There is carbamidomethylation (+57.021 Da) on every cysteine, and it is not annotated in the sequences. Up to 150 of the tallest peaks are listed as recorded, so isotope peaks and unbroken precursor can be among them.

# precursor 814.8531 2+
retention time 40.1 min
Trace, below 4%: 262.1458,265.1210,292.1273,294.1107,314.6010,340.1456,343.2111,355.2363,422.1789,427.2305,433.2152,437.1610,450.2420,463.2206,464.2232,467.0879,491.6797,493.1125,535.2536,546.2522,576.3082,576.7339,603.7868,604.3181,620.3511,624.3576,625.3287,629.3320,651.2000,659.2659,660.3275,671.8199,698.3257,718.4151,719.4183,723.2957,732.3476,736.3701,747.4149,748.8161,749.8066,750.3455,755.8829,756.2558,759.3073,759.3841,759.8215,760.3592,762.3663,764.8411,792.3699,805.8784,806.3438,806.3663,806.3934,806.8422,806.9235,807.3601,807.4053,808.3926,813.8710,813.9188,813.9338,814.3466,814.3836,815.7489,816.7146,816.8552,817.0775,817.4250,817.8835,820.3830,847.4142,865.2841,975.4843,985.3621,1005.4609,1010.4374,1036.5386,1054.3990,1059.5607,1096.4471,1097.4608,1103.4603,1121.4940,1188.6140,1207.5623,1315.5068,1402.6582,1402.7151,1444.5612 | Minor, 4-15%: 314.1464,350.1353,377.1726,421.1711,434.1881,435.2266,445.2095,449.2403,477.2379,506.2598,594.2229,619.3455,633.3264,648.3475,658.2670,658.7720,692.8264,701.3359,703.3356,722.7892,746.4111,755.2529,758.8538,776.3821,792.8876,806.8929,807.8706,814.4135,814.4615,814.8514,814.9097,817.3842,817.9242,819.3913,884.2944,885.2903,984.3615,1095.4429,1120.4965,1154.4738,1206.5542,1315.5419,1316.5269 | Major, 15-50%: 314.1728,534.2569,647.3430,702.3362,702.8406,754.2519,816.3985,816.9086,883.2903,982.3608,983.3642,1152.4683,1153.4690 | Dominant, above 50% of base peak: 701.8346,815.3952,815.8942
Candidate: IAEYGIVECCGDDK
Assignment confidence: almost certain
Monoisotopic mass: 1627.6858 Da | Bonds covered: 10 of 13 | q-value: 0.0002 | Measured neutral mass: 1627.692 Da | Order not fixed by the main ion series: I1-A2, D12-K14
Labelled peaks: 314.1728 b3, 350.1353 EYG internal, 377.1726 y3, 421.1711 AEYG internal, 434.1881 y4, 449.2403 a4, 450.2420 a4 isotope, 463.2206 EYGI internal, 464.2232 EYGI internal isotope, 477.2379 b4, 491.6797 y8^2+, 506.2598 a5, 534.2569 b5, 576.7339 y10^2+, 594.2229 y5, 619.3455 a6, 620.3511 a6 isotope, 629.3320 b6-18, 647.3430 b6, 648.3475 b6 isotope, 658.2670 y11^2+, 658.7720 y11^2+ isotope, 718.4151 a7, 722.7892 y12^2+, 723.2957 y12^2+ isotope, 746.4111 b7, 747.4149 b7 isotope, 749.8066 y13-17^2+, 754.2519 y6, 755.2529 y6 isotope, 756.2558 y6 2nd isotope, 806.3438 precursor-17^2+, 806.8422 precursor-17^2+ isotope, 814.8514 precursor^2+, 865.2841 y7-18, 883.2903 y7, 884.2944 y7 isotope, 885.2903 y7 2nd isotope, 982.3608 y8, 983.3642 y8 isotope, 984.3615 y8 2nd isotope, 985.3621 y8 3rd isotope, 1095.4429 y9, 1096.4471 y9 isotope, 1152.4683 y10, 1153.4690 y10 isotope, 1154.4738 y10 2nd isotope, 1315.5419 y11, 1444.5612 y12

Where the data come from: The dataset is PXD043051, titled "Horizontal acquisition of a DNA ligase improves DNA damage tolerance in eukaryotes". Sample from Adineta vaga. Sample conditions: material: whole animal soluble protein extract. The digesting enzyme was trypsin. Source instrument: timsTOF Pro.